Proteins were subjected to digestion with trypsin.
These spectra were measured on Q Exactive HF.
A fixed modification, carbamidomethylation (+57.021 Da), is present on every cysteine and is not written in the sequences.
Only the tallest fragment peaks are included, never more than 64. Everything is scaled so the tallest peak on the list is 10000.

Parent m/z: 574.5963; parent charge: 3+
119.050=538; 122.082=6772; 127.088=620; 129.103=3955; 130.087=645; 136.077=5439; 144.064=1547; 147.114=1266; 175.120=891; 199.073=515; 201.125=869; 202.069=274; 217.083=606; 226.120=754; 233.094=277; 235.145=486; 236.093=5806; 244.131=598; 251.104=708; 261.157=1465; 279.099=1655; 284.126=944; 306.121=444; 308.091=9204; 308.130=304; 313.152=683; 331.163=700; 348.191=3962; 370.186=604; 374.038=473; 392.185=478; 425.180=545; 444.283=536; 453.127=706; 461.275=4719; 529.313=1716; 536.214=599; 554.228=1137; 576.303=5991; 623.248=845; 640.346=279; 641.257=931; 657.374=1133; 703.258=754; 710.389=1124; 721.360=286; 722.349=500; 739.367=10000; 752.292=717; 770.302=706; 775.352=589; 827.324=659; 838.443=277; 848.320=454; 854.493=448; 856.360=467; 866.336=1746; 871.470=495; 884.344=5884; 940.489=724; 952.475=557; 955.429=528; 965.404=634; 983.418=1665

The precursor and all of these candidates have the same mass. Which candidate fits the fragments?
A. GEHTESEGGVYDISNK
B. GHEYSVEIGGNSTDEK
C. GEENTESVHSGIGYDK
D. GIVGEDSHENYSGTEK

It's A: GEHTESEGGVYDISNK.

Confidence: very high
Fragment assignments:
129.103  y1-H2O+
130.087  y1-NH3+
136.077  immonium Y
147.114  y1+
199.073  int(ES-H2O)
201.125  int(IS)
217.083  int(ES)
244.131  y2-NH3+
251.104  int(YD-CO)
261.157  y2+
279.099  int(YD)
306.121  b3-H2O+
331.163  y3-NH3+
348.191  y3+
370.186  y6++
392.185  int(YDI)
425.180  b4+
461.275  y4+
536.214  b5-H2O+
554.228  b5+
576.303  y5+
623.248  b6-H2O+
641.257  b6+
721.360  y6-H2O+
722.349  y6-NH3+
739.367  y6+
752.292  b7-H2O+
770.302  b7+
827.324  b8+
838.443  y7+
866.336  b9-H2O+
884.344  b9+
952.475  y9+
965.404  b10-H2O+
983.418  b10+